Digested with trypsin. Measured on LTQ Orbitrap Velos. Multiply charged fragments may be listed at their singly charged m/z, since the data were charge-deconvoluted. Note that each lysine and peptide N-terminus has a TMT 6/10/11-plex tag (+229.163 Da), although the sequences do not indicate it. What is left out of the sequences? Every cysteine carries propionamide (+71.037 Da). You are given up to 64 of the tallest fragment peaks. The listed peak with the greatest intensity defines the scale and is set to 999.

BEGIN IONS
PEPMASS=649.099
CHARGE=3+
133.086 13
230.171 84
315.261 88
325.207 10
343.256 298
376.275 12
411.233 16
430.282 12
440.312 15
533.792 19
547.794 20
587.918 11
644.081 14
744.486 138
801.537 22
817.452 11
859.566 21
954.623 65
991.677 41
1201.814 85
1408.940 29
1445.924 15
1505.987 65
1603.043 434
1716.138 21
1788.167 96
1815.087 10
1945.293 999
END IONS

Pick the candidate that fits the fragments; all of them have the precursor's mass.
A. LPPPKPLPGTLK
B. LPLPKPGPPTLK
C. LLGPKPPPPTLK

A. Count of matched b and y ions: 10 for A, 5 for B and 3 for C.

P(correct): 0.99
Peak assignments:
* 376.275 = y1 +K
* 744.486 = y5
* 954.623 = y7 +PL
* 1408.940 = y9 +PK
* 1505.987 = y10 +P
* 1603.043 = y11 +P
* 343.256 = b1 +L
* 440.312 = b2 +P
* 991.677 = b5 +PPK
* 1201.814 = b7 +PL
* 315.261 = a1
* 1945.293 = p
* 859.566 = internal PPPKPL
* 230.171 = cleaved tag